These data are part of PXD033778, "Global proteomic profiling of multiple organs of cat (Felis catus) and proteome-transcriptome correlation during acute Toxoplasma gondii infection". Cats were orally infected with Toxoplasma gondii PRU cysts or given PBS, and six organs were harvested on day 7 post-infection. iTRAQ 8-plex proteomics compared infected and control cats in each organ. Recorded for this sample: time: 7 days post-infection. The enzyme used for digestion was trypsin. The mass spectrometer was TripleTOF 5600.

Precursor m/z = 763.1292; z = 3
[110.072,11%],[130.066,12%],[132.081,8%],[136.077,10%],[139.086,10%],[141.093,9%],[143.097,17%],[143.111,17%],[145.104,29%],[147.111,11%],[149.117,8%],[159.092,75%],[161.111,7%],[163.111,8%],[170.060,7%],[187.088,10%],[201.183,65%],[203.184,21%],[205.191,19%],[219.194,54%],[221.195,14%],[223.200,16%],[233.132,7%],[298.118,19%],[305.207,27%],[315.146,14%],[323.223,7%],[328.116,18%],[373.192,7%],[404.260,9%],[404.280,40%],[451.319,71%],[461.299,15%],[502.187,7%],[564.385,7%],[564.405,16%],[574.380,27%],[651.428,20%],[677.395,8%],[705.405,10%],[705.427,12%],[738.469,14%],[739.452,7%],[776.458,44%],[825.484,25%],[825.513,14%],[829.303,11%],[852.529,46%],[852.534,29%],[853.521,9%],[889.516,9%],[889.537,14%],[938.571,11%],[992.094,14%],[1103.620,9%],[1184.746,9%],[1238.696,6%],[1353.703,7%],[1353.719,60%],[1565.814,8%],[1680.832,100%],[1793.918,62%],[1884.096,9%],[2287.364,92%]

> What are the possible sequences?
[iTRAQ8plex]-VGLMAIVDEATK[iTRAQ8plex]K[iTRAQ8plex]
Reliability: 99%

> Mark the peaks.
2287.364 is parent | 451.319 is y1 | 776.458 is b5 | 404.280 is b1 | 574.380 is b3 | 461.299 is b2 | 889.537 is b6 | 705.427 is b4 | 1184.746 is y5 | 1103.620 is b8 | 1884.096 is y12